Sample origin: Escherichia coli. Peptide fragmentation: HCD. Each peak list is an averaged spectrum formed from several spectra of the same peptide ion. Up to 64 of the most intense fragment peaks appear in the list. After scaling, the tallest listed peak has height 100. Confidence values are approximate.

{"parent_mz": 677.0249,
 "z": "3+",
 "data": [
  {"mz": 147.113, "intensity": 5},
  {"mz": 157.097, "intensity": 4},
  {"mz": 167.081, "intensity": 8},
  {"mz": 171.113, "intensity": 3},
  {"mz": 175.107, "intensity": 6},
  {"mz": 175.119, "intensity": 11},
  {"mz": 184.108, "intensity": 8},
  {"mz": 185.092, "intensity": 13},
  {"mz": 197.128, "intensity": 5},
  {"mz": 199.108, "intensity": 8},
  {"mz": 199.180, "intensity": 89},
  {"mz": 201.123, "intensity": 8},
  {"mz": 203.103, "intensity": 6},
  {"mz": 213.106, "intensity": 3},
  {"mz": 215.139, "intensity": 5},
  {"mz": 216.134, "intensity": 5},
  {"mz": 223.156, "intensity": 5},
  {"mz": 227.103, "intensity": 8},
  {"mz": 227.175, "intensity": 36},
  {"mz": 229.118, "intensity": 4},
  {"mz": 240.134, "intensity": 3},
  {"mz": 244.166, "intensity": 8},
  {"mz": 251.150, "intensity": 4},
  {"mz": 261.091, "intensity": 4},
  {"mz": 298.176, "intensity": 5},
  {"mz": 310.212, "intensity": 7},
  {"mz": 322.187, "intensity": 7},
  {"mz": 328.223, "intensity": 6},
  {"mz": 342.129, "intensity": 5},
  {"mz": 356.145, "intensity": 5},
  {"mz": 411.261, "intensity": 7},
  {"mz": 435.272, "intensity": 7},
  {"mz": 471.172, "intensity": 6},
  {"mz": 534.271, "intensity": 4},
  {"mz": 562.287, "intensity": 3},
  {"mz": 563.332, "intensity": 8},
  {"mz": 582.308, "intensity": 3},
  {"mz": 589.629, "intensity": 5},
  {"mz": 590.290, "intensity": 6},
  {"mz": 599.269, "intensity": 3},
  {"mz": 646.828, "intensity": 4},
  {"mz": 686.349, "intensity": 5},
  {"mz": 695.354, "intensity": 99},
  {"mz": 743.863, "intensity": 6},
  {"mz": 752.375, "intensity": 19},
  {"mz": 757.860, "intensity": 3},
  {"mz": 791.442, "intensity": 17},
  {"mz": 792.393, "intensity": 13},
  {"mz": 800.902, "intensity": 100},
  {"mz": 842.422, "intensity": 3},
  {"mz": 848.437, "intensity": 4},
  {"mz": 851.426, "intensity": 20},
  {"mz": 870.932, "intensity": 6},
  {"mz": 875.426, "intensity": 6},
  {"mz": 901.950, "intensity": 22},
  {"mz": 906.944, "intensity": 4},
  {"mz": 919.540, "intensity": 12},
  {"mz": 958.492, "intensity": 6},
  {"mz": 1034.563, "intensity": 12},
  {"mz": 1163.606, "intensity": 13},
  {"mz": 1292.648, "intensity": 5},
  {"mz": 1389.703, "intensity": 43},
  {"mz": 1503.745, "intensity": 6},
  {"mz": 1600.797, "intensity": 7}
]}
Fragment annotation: 175.119 (y1+ +R) | 322.187 (y2+ +F) | 435.272 (y3+ +L) | 563.332 (y4+ +Q) | 791.442 (y6+ +DL) | 919.540 (y7+ +K) | 1034.563 (y8+ +D) | 1163.606 (y9+ +E) | 582.308 (y9++) | 1292.648 (y10+ +E) | 646.828 (y10++) | 1389.703 (y11+ +P) | 695.354 (y11++) | 1503.745 (y12+ +N) | 752.375 (y12++) | 1600.797 (y13+ +P) | 800.902 (y13++) | 851.426 (y14++ +T) | 901.950 (y15++ +T) | 958.492 (y16++ +L) | 227.175 (b2+ +LL) | 328.223 (b3+ +T) | 686.349 (y11-H2O++) | 743.863 (y12-NH3++) | 792.393 (y13-NH3++) | 842.422 (y14-H2O++) | 310.212 (b3-H2O+) | 411.261 (b4-H2O+) | 199.180 (a2+) | 171.113 (int(TP-CO)) | 175.107 (int(TT-CO)) | 185.092 (int(TT-H2O)) | 197.128 (int(LT-H2O)) | 199.108 (int(TP)) | 201.123 (int(DL-CO)) | 203.103 (int(TT)) | 215.139 (int(LT)) | 227.103 (int(PE)) | 229.118 (int(DL)) | 356.145 (int(PEE)) | 471.172 (int(PEED)) | 599.269 (int(PEEDK))
Proposed peptides: {"LLTTPNPEEDKDLQLFR": "99%"}
Modified residues: none
Chemical formula: C90H145N23O30
Theoretical neutral mass: 2028.0528 Da
Cleavages seen: 15 of 16